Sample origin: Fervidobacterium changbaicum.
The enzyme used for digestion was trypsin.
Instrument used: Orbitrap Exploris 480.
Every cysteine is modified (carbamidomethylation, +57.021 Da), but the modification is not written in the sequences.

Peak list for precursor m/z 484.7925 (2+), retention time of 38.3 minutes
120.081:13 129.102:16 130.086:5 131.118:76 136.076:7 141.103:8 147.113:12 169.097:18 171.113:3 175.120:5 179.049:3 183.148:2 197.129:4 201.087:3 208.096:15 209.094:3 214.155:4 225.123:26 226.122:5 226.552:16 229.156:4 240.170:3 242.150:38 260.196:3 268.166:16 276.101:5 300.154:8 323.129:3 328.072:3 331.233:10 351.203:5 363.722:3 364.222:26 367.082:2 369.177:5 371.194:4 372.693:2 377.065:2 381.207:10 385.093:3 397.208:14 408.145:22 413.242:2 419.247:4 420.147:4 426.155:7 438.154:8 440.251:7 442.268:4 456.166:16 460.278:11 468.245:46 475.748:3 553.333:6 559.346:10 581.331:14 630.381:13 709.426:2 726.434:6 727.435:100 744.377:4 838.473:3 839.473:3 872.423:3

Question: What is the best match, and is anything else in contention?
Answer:
1. LQPAVEAIK: 0.99

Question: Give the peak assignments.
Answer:
m/z 727.44: y7
m/z 468.25: internal-PAVEA
m/z 242.15: b2
m/z 225.12: b2-NH3
m/z 364.22: y7(2+)
m/z 129.10: y1-H2O
m/z 268.17: internal-PAV
m/z 397.21: internal-PAVE
m/z 581.33: internal-PAVEAI
m/z 630.38: y6
m/z 147.11: y1
m/z 460.28: y4
m/z 331.23: y3
m/z 559.35: y5
m/z 300.15: internal-AVE
m/z 130.09: y1-NH3
m/z 214.16: a2
m/z 371.19: internal-AVEA
m/z 419.25: y8-H2O(2+)
m/z 442.27: y4-H2O
m/z 260.20: y2
m/z 839.47: y8-NH3 M+1
m/z 838.47: y8-NH3
m/z 709.43: y7-H2O
m/z 413.24: internal-VEAI

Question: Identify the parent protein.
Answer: Membrane protein insertase YidC (yidC, A0ABX5QRQ3), residues 282 to 290.

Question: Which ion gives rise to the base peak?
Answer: m/z 727.435 is labelled y7, which refers to the last 7 residues (PAVEAIK), charge 1+.

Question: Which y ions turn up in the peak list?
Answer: y1, y2, y3, y4, y5, y6 and y7.